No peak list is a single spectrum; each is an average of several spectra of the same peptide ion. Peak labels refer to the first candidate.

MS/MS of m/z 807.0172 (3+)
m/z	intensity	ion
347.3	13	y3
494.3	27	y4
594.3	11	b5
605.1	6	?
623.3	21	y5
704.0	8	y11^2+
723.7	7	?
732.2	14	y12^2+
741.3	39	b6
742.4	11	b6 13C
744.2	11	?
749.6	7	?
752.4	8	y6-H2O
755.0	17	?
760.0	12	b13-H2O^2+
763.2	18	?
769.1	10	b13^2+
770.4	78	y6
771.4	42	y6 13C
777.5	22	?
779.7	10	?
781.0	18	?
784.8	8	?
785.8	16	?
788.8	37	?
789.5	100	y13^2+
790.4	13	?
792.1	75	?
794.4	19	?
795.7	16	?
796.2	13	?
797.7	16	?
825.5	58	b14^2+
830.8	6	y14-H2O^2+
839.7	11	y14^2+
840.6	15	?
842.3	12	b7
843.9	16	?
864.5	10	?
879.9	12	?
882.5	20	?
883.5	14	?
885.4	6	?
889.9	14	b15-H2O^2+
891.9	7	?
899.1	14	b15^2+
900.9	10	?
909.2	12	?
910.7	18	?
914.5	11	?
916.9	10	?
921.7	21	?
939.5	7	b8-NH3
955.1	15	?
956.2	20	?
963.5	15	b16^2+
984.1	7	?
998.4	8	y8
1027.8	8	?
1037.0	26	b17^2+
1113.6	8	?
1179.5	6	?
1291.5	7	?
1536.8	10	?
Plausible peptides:
1. M[+15.9949]LFDAFTNGFM[+15.9949]NDIFEFGDR - very high
Matched intensity: 49%
Cleavages seen: 11 of 19

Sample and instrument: The sample analysed here came from Schizosaccharomyces pombe. The technique used to fragment the peptides was CID. Fragment masses are of low resolution, good to about 0.5 m/z.